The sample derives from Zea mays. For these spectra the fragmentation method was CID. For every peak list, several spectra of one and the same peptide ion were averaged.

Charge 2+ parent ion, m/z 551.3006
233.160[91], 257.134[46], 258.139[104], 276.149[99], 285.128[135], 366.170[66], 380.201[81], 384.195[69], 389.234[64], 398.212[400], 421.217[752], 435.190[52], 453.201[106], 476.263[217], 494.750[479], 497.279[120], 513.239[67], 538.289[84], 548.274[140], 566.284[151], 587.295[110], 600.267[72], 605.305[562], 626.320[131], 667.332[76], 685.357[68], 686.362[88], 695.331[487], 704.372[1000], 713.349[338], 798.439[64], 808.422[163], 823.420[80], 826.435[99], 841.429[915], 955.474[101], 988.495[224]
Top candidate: LFHVESLEK
Confidence: near certain
Calculated mass: 1100.5866 Da
Intensity explained: 87%
Residues the ladder does not order: none
Peak labels:
| m/z | ion |
|---|---|
| 233.160 | a2 |
| 257.134 | internal FH-CO |
| 258.139 | y2-H2O |
| 276.149 | y2 |
| 285.128 | internal FH |
| 366.170 | internal HVE |
| 380.201 | b3-H2O |
| 384.195 | internal FHV |
| 389.234 | y3 |
| 398.212 | b3 |
| 421.217 | y7++ |
| 453.201 | internal HVES |
| 476.263 | y4 |
| 494.750 | y8++ |
| 497.279 | b4 |
| 513.239 | internal FHVE |
| 587.295 | y5-H2O |
| 605.305 | y5 |
| 626.320 | b5 |
| 685.357 | a6 |
| 686.362 | y6-H2O |
| 704.372 | y6 |
| 713.349 | b6 |
| 798.439 | a7 |
| 808.422 | b7-H2O |
| 823.420 | y7-H2O |
| 826.435 | b7 |
| 841.429 | y7 |
| 955.474 | b8 |
| 988.495 | y8 |